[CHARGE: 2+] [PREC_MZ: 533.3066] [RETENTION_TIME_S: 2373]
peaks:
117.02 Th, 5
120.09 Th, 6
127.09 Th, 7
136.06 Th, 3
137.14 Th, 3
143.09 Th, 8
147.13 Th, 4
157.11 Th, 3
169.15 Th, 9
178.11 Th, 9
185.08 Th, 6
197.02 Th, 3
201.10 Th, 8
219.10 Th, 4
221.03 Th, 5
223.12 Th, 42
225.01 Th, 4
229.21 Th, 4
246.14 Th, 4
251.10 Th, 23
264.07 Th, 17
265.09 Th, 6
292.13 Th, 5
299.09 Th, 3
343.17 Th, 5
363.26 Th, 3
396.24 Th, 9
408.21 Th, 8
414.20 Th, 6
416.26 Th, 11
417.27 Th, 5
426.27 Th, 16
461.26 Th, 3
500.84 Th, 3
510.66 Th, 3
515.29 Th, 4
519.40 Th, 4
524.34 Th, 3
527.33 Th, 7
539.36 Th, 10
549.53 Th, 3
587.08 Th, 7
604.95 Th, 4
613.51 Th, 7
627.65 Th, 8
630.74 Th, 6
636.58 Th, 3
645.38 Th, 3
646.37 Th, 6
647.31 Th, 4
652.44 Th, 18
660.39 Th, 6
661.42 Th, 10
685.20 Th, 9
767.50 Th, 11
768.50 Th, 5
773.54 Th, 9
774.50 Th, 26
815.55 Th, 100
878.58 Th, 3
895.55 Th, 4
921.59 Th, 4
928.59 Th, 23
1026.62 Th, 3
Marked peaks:
185.08	y1
426.27	y4
539.36	y5
652.44	y6
815.55	y7
928.59	y8
251.10	b2
414.20	b3
527.33	b4
396.24	b3-H2O
223.12	a2
524.34	prec-H2O^2
136.06	imm. Y
Top hit: HIYLLPSGR(+10) (prob. 0.99)
Mass error: -1.9 ppm
Bonds covered: 6 of 8
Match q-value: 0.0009
Protein match: Aspartate aminotransferase, cytoplasmic (GOT1, P17174)
Position in protein: 379-387
Measured neutral mass: 1064.599 Da
Stretches of unproven order: P6-G8

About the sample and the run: The sample analysed here came from Homo sapiens. Sample conditions: strain: HEK293 Flp-In T-REx; material: whole cell lysate; medium: SILAC DMEM high glucose with 10% dialyzed FBS; time: 72 h after siRNA transfection; silac mix: TRABD siRNA versus non-targeting siRNA. Proteolysis was carried out with trypsin. Note that the data were acquired on Orbitrap Ascend with HCD fragmentation. Expect fragment mass errors of up to 0.5 m/z.